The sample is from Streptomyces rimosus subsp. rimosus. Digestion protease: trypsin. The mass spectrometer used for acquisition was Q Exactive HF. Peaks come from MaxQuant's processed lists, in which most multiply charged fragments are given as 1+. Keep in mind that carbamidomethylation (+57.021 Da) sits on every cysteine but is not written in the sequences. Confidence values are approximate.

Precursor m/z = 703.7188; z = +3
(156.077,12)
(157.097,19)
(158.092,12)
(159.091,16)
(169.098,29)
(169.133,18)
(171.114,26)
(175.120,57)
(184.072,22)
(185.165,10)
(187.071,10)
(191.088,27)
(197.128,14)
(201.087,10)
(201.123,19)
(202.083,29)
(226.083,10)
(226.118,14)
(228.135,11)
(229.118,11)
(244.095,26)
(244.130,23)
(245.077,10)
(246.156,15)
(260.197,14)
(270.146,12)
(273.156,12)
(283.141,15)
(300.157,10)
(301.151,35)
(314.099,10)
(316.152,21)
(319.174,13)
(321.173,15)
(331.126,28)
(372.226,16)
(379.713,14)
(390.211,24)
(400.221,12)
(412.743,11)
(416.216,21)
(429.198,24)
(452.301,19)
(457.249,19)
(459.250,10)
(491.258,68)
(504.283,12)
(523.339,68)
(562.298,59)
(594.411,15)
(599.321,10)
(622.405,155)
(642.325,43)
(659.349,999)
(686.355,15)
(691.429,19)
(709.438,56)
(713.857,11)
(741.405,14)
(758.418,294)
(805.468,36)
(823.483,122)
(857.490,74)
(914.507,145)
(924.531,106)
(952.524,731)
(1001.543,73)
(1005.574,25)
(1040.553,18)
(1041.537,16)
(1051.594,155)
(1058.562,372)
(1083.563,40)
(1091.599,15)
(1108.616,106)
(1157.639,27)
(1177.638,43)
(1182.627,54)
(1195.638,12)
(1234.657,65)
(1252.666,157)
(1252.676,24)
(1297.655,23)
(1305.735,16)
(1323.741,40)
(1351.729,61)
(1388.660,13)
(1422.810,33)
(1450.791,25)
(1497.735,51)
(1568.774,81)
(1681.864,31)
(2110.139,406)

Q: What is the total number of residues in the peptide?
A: 22 residues long.

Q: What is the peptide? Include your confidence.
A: RPVVAVSNEVGSGVVPATASGR [very strong, 99%]

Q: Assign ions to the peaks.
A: {"y1": 175.120, "y3": 319.174, "y4": 390.211, "y5": 491.258, "y6": 562.298, "y7": 659.349, "y8": 758.418, "y8²⁺": 379.713, "y9": 857.490, "y10": 914.507, "y11": 1001.543, "y12": 1058.562, "y13": 1157.639, "b4": 452.301, "b5": 523.339, "b6": 622.405, "b7": 709.438, "b8": 823.483, "b9": 952.524, "b10": 1051.594, "b11": 1108.616, "b12": 1195.638, "b13": 1252.666, "b14": 1351.729, "y1-NH3": 158.092, "y7-NH3": 642.325, "y7-H2O²⁺": 321.173, "y12-H2O": 1040.553, "y12-NH3": 1041.537, "b7-H2O": 691.429, "b8-H2O": 805.468, "b12-H2O": 1177.638, "b13-H2O": 1234.657, "a6": 594.411, "a9": 924.531, "a14": 1323.741, "int(VG)": 157.097, "int(PA)": 169.098, "int(PV-CO)": 169.133, "int(VA)": 171.114, "int(SN-H2O)": 184.072, "int(PV)": 197.128, "int(EV-CO)": 201.123, "int(SN)": 202.083, "int(NE-H2O)": 226.083, "int(VGS-H2O)": 226.118, "int(EV)": 229.118, "int(NE)": 244.095, "int(VGS)": 244.130, "int(PAT)": 270.146, "int(VSN-H2O)": 283.141, "int(VSN)": 301.151, "int(SNE)": 331.126}

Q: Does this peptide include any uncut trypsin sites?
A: None.